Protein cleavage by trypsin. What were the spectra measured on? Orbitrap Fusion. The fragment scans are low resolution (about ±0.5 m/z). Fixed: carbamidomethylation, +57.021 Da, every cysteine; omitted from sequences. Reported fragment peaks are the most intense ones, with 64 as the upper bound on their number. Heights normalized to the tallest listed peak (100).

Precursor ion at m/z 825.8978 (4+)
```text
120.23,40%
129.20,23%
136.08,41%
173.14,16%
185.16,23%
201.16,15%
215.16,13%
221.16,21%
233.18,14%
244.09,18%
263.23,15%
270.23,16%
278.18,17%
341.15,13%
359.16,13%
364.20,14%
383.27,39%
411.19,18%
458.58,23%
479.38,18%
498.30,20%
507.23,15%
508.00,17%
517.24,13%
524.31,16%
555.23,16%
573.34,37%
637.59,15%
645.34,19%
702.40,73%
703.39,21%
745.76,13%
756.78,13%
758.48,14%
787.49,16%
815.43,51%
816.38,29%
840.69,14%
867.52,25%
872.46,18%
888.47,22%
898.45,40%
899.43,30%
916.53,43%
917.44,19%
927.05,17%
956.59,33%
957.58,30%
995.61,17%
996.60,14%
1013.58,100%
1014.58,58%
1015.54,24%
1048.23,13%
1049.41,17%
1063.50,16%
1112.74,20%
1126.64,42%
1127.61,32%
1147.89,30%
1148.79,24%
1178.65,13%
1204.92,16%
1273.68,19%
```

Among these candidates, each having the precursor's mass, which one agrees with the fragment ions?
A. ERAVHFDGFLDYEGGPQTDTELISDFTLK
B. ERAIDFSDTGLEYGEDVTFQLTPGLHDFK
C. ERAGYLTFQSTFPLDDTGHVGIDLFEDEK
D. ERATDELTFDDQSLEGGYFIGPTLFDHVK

Pick D, ERATDELTFDDQSLEGGYFIGPTLFDHVK.

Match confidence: secure, 99%
Fragment annotation: 383.27 = y_3, 498.30 = y_4, 645.34 = y_5, 758.48 = y_6, 956.59 = y_8, 1013.58 = y_9, 1126.64 = y_10, 1273.68 = y_11, 637.59 = y_11²⁺, 840.69 = y_15²⁺, 573.34 = b_5, 702.40 = b_6, 815.43 = b_7, 916.53 = b_8, 1063.50 = b_9, 1178.65 = b_10, 129.20 = y_1-H2O, 898.45 = b_8-H2O, 787.49 = a_7, 995.61 = y_9-H2O or y_18-H2O²⁺, 120.23 = immonium F, 136.08 = immonium Y, 703.39 = b_6 M+1, 816.38 = b_7 M+1, 917.44 = b_8 M+1, 1127.61 = y_10 M+1